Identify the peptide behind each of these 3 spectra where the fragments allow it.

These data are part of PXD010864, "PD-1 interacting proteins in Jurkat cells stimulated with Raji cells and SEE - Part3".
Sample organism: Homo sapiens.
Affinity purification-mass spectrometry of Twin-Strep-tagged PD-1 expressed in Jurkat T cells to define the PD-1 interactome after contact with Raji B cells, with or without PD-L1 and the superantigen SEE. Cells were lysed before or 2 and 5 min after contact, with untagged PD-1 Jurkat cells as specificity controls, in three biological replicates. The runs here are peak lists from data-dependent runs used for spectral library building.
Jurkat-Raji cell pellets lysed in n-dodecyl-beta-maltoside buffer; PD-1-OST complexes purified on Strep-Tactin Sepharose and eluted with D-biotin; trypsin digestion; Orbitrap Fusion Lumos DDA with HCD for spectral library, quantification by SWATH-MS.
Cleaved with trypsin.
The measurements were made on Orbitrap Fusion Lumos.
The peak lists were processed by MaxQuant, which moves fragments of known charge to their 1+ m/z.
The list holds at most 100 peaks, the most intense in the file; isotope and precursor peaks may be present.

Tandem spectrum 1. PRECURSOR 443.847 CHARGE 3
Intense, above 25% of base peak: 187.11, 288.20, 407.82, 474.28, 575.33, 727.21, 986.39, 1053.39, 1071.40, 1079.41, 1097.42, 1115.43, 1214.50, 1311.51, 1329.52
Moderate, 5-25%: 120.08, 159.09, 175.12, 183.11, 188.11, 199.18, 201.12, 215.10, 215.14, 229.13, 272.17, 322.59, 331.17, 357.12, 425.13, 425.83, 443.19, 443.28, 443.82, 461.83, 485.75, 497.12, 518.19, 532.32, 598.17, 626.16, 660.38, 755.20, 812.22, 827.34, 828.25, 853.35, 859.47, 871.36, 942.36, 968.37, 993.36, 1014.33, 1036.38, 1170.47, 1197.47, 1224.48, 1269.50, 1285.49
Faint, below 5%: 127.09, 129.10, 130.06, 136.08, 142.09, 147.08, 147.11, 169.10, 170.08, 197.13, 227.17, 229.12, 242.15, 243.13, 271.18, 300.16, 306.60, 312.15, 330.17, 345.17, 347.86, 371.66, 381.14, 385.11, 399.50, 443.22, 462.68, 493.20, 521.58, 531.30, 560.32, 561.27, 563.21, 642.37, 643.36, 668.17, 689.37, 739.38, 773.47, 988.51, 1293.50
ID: DVEDEETWIR plus a calcium ion in place of two protons (+37.947 Da), site not determined - 0.90
Assigned peaks: y8-H2O (1097.42), a2 (187.11), y8 (1115.43), precursor (1329.52), y3 (474.28), a6 (727.21), y7 (986.39), y2 (288.20), y4 (575.33), y9 (1214.50), y1 (175.12), y6 (871.36), b6 (755.20), y7-H2O (968.37), y6-H2O (853.35), int VE-CO (201.12), b2 (215.10), W immonium (159.09), a2 13C (188.11), y9-NH3 (1197.47), y3-NH3++ (229.13), y2-NH3 (271.18), y5++ (371.66), int VE (229.12)

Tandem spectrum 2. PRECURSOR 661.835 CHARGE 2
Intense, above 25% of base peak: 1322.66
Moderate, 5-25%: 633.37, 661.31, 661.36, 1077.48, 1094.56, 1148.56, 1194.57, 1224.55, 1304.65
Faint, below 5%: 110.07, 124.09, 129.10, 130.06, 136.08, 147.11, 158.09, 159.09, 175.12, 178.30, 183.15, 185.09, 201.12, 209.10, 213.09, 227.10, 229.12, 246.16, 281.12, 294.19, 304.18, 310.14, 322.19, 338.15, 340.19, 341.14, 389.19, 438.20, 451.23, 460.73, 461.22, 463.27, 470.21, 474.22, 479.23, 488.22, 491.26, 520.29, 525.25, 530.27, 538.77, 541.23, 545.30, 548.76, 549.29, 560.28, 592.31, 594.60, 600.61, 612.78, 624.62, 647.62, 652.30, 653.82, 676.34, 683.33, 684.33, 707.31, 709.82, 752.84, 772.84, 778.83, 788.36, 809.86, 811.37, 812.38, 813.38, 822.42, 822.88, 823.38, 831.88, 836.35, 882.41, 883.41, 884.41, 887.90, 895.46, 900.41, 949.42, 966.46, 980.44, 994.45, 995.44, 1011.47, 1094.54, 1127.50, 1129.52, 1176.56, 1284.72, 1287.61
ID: VEAQLQELQVK with a calcium ion in place of two protons (+37.947 Da) (unlocalised) - 0.40
Assigned peaks: precursor (1322.66), y9 (1094.56), b9 (1077.48), a10 (1148.56), b10 (1176.56), b8 (949.42), y9-H2O++ (538.77), y1-H2O (129.10), y1 (147.11), b7 (836.35), a2 (201.12), y7 (895.46), b2 (229.12)

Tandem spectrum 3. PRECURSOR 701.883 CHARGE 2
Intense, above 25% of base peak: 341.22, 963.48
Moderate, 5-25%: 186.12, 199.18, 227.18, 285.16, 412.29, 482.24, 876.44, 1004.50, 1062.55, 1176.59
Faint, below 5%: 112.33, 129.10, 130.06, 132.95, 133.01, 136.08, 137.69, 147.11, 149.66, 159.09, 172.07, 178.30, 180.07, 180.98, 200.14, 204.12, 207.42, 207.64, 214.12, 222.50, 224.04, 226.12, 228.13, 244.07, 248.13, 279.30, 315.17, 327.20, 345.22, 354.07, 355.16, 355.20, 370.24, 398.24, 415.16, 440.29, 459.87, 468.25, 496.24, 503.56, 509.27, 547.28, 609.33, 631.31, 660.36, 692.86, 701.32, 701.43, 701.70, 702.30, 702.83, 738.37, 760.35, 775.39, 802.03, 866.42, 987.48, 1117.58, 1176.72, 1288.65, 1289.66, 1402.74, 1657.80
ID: ILNVPQELYE[+57.0215]K - 0.40; alternatively ILNVPQELYEK[+57.0215] - 0.35
Assigned peaks, assuming the first: y7 (963.48), b3 (341.22), y9 (1176.59), b2 (227.18), a2 (199.18), y7++ (482.24), int NV-CO (186.12), a4 (412.29), y8 (1062.55), y3 (496.24), int LN (228.13), b4 (440.29), int LNV (327.20), y5 (738.37), y10 (1289.66), int NV (214.12), int PQEL (468.25), y4 (609.33), int PQE (355.16), Y immonium (136.08), int PQ (226.12), int LN-CO (200.14), int PQELY (631.31), y1 (147.11), y6 (866.42), y2-H2O (315.17), y1-H2O (129.10)